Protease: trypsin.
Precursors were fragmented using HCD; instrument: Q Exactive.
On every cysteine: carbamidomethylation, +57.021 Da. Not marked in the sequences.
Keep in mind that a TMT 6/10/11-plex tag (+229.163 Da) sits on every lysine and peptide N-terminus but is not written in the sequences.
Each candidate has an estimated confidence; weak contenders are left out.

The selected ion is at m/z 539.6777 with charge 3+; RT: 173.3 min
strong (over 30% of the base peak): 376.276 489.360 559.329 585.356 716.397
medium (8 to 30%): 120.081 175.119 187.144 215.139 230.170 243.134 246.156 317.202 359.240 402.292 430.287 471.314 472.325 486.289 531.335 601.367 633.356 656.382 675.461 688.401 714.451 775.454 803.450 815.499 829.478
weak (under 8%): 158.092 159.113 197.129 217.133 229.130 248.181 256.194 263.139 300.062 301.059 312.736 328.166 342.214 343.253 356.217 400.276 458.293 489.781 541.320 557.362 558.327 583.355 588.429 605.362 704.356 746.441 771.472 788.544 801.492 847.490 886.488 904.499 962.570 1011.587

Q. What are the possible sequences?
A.
1) LGANMLISVLK - 99%

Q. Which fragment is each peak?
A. {"376.28": "y1", "489.36": "y2", "588.43": "y3", "675.46": "y4", "788.54": "y5", "343.25": "b1", "400.28": "b2", "471.31": "b3", "585.36": "b4", "716.40": "b5", "829.48": "b6", "1011.59": "b8-18", "557.36": "a4", "688.40": "a5", "230.17": "tag ion"}

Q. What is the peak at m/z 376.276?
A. Ion: y1. m/z: 376.276. Corresponds to the last residue (K), charge 1+.

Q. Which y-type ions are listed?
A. y1, y2, y3, y4 and y5.